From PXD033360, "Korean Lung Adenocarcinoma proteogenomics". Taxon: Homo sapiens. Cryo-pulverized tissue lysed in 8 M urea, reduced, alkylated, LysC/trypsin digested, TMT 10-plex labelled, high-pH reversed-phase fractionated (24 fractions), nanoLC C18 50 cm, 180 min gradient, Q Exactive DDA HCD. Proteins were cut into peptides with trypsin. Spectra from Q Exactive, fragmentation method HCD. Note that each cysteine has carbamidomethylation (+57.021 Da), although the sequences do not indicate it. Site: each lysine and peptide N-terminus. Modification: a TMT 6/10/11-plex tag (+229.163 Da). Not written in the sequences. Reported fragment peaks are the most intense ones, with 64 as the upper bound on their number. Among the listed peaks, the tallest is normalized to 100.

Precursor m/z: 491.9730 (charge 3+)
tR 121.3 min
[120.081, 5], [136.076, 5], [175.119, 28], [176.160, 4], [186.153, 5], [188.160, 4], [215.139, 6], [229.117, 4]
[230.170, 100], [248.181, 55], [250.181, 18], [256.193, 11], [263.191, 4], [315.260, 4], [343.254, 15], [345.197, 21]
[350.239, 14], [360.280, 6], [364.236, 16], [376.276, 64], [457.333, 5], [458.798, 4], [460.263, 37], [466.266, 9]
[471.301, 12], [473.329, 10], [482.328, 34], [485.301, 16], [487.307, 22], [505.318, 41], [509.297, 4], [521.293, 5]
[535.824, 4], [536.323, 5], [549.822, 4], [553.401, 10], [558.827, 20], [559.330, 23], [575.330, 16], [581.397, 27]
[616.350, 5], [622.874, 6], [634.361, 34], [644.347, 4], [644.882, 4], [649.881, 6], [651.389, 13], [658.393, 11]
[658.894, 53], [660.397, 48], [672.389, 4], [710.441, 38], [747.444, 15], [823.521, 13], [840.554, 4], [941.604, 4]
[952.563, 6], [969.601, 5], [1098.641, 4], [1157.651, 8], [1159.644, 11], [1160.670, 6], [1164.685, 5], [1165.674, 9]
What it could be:
* LRVELEEK - 99%
Formula: C60[13C]8H118N14[15N]2O19 | Calculated monoisotopic mass: 1472.8968 Da | Mass error: +0.2 ppm | Matched intensity: 48% | Cleavages seen: 6 of 7 | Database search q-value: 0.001 | Species: Homo sapiens | Neutral mass: 1472.897 Da | Residues whose order the peaks leave open: V3-E4
Interpreted peaks: 376.28 y1; 505.32 y2; 634.36 y3; 747.44 y4; 343.25 b1; 250.18 b2(2+); 364.24 b4(2+); 840.55 b5; 969.60 b6; 485.30 b6(2+); 1098.64 b7; 549.82 b7(2+); 487.31 y2-H2O; 616.35 y3-H2O; 482.33 b2-NH3; 581.40 b3-NH3; 710.44 b4-NH3; 823.52 b5-NH3; 952.56 b6-NH3; 315.26 a1; 941.60 a6; 230.17 intact tag